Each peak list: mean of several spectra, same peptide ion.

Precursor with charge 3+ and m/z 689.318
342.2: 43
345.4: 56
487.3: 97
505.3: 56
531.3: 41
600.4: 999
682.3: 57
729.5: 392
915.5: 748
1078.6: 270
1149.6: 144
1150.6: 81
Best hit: C[+57.0215]EQSANINAYWEPNTLR 90%
Elemental formula: C88H132N26O30S; Monoisotopic mass: 2064.9323 Da; Protein: UPF0482 protein YnfB (ynfB, P76170); Location: 85-101
Marked peaks: 600.4 y5; 729.5 y6 +E; 915.5 y7 +W; 1078.6 y8 +Y; 1149.6 y9 +A; 505.3 b4; 487.3 b4-H2O; 1150.6 y9 isotope

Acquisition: The specimen is from Escherichia coli. Dissociation method: HCD. Low-resolution MS/MS; allow 0.5 m/z on fragment masses.